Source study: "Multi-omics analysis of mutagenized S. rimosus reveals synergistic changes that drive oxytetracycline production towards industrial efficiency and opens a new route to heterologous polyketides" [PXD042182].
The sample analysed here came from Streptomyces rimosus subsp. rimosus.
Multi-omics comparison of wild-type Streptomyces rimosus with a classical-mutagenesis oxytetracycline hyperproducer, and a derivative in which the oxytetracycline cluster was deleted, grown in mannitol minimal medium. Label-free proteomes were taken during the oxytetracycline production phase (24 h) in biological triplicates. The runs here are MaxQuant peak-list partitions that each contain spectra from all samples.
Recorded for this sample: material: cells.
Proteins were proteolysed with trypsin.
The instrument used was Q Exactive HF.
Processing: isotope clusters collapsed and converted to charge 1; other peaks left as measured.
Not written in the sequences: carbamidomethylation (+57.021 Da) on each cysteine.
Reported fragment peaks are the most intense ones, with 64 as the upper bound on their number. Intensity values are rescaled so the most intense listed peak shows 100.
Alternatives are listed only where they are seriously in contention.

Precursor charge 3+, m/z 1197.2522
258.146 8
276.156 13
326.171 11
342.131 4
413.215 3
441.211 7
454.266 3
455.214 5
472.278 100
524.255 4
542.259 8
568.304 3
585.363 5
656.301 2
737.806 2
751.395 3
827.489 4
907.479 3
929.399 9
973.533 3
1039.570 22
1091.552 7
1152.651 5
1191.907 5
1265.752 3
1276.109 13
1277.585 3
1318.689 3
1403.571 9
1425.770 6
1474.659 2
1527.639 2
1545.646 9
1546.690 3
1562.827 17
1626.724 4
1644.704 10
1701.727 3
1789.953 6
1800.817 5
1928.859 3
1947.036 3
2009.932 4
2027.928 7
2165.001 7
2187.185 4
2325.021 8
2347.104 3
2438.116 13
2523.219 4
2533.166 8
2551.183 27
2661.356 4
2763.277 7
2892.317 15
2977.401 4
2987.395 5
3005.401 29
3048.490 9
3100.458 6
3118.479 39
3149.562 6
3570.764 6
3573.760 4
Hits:
1. TTTHTGGGTDTGGGSDAAVGVGAVHCLLPDELIPVEK, very strong, 99%
Formula: C151H245N43O56S | Precursor error: -0.5 ppm | Matched intensity: 91% | Backbone bonds with an ion: 21 of 36 | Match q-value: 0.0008
Assigned peaks: 258.146 [y2-18], 276.156 [y2], 326.171 [int. LPD], 342.131 [int. PDE], 413.215 [a4], 441.211 [b4], 454.266 [y4-18], 455.214 [int. LPDE], 472.278 [y4], 524.255 [b5-18], 542.259 [b5], 585.363 [y5], 656.301 [b7], 737.806 [b17^2], 827.489 [y7], 929.399 [b10], 973.533 [y18^2], 1039.570 [y9], 1152.651 [y10], 1265.752 [y11], 1276.109 [b28^2], 1403.571 [b16], 1425.770 [y12], 1527.639 [b18-18], 1545.646 [b18], 1562.827 [y13], 1626.724 [b19-18], 1644.704 [b19], 1701.727 [b20], 1789.953 [y16], 1800.817 [b21], 1928.859 [b23], 2009.932 [b24-18], 2027.928 [b24], 2165.001 [b25], 2187.185 [y21], 2325.021 [b26], 2438.116 [b27], 2533.166 [b28-18], 2551.183 [b28], 2661.356 [y27], 2763.277 [b30], 2892.317 [b31], 2977.401 [a32], 2987.395 [b32-18], 3005.401 [b32], 3048.490 [y32], 3100.458 [b33-18], 3118.479 [b33], 3149.562 [y33]